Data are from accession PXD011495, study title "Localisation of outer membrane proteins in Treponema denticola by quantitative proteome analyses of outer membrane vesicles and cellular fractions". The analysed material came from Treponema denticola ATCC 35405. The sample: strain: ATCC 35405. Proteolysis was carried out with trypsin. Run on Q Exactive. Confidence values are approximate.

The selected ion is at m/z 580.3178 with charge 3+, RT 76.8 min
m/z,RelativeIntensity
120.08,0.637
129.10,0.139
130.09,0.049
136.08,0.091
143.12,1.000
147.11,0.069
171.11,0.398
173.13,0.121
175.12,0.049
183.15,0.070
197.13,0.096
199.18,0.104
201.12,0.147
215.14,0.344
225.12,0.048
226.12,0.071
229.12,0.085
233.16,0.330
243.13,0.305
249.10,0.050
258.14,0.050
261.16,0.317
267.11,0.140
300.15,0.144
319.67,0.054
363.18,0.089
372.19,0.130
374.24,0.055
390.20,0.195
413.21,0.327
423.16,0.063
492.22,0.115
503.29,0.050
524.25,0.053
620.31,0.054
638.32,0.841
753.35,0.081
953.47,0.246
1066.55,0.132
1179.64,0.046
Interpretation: AVEIFLISLDPQHEK
Match confidence: confident, 99%
PTMs: none; Formula: C80H127N19O24; Monoisotopic mass: 1737.9301 Da; Error: +0.8 ppm; Matched intensity: 94%; Bonds covered: 9 of 14; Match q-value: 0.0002; Organism: Treponema denticola; Observed mass: 1737.932 Da; Stretches of unproven order: A1-V2, I4-F5, S8-L9, P11-Q12, H13-E14
Ion assignments: 120.08 [F immonium], 129.10 [y1-H2O], 130.09 [y1-NH3], 143.12 [a2], 147.11 [y1], 171.11 [b2], 173.13 [internal IS-CO], 201.12 [internal IS], 215.14 [internal EI-CO], 225.12 [internal EI-H2O], 226.12 [internal PQ], 229.12 [internal VE], 233.16 [internal IF-CO], 243.13 [internal EI], 249.10 [internal HE-H2O], 258.14 [y2-H2O], 261.16 [internal IF], 267.11 [internal HE], 300.15 [b3], 319.67 [y5++], 363.18 [internal PQH], 372.19 [internal EIF-H2O], 374.24 [internal IFL], 390.20 [internal EIF], 413.21 [y3], 492.22 [internal PQHE], 503.29 [internal EIFL], 524.25 [y4-NH3], 620.31 [y5-H2O], 638.32 [y5], 753.35 [y6], 953.47 [y8], 1066.55 [y9], 1179.64 [y10]